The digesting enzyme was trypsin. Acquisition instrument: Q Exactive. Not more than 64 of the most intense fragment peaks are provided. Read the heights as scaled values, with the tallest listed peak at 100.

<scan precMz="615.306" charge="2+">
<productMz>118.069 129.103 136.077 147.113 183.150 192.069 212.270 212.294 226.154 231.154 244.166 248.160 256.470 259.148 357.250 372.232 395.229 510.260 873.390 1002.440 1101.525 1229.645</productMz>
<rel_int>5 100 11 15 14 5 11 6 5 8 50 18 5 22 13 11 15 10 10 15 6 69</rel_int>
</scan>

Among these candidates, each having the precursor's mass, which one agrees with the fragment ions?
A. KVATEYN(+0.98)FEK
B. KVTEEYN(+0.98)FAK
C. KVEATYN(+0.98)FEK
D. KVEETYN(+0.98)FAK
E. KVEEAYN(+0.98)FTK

E fits best. b and y ions matched to peaks: 3 for A, 3 for B, 4 for C, 4 for D and 7 for E.

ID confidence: very high
Fragment assignments:
129.103	y1-H2O
248.160	y2
1002.440	y8
395.229	y3
147.113	y1
136.077	immonium Y
873.390	y7
510.260	y4
1101.525	y9